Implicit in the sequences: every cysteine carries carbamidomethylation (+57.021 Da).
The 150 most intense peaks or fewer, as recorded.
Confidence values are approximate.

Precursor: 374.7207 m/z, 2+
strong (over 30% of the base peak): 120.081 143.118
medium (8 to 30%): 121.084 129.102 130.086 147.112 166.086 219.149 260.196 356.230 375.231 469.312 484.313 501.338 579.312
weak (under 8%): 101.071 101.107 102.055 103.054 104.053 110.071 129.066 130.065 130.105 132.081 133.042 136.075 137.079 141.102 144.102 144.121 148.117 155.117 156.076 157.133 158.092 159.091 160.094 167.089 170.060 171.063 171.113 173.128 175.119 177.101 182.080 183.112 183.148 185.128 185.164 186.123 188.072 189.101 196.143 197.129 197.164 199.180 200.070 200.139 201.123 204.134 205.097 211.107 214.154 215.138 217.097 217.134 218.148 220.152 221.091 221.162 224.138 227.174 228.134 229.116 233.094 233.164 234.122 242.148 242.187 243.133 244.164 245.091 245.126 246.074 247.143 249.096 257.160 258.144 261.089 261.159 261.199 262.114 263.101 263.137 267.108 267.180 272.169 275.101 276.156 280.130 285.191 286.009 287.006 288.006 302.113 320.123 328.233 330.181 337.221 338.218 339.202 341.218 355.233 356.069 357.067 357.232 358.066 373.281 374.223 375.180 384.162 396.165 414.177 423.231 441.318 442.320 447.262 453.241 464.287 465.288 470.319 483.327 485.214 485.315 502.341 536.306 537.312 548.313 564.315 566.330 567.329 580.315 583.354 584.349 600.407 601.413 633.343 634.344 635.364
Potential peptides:
1. KGVAINF: 0.85
2. something unlisted: 0.15
Modified residues: none
Elemental formula: C35H57N9O9
Calculated monoisotopic mass: 747.4279 Da
Precursor mass error: -1.4 ppm
Stretches of unproven order: K1-G2
Peak identities: a(1) at 101.107, F immonium at 120.081, F immonium 13C at 121.084, y(1) at 166.086, y(1) 13C at 167.089, b(2) at 186.123, internal GVA at 228.134, y(2)-17 at 263.101, b(3)-18 at 267.180, y(2) at 280.130, b(3) at 285.191, a(4) at 328.233, b(4)-18 at 338.218, b(4)-17 at 339.202, internal GVAI at 341.218, b(4) at 356.230, b(4) 13C at 357.232, a(5) at 441.318, a(5) 13C at 442.320, b(5) at 469.312, b(5) 13C at 470.319, b(6)-17 at 566.330, b(6)-17 13C at 567.329, b(6) at 583.354

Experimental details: Sample source (organism): Arabidopsis thaliana. Sample conditions: material: anthers; time: flower stage 12-15; genotype: wild type; extract: anti-FLAG immunoprecipitation. Cleaved with trypsin. Mass spectrometer: LTQ. Fragmentation method: HCD.